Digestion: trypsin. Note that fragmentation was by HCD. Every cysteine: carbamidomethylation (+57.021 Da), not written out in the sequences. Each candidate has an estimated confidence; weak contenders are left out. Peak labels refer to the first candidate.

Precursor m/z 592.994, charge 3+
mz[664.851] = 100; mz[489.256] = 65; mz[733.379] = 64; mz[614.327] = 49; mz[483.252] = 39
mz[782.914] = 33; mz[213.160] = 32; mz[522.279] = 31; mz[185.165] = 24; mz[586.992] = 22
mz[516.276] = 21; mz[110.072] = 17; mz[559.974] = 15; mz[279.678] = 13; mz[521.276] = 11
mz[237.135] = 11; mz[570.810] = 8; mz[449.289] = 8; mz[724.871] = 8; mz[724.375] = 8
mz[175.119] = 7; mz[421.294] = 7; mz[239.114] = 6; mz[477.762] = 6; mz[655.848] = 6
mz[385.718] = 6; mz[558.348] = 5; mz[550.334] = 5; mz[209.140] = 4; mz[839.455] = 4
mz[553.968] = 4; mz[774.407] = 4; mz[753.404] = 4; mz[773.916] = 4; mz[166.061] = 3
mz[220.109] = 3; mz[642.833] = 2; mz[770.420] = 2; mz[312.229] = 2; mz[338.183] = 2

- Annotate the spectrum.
  y1 = 175.119; y4 = 558.348; y4^2+ = 279.678; y6^2+ = 385.718; y8^2+ = 477.762; y9^2+ = 521.276; y10^2+ = 570.810; y11^2+ = 614.327; y12^2+ = 664.851; y13^2+ = 733.379; y13^3+ = 489.256; y14^2+ = 782.914; y14^3+ = 522.279; y15^2+ = 839.455; y15^3+ = 559.974; b2 = 213.160; b3 = 312.229; b4 = 449.289; b5 = 550.334; y6-17 = 753.404; y12-18^2+ = 655.848; y13-18^2+ = 724.375; y13-17^2+ = 724.871; y14-18^2+ = 773.916; y14-17^2+ = 774.407; a2 = 185.165; a4 = 421.294; parent-18^3+ = 586.992; internal VH-28 = 209.140; internal VH = 237.135; internal HT = 239.114; internal VHT = 338.183; immonium H = 110.072

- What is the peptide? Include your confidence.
  VLVHTSVSPSPDNLRR
Match confidence: 0.99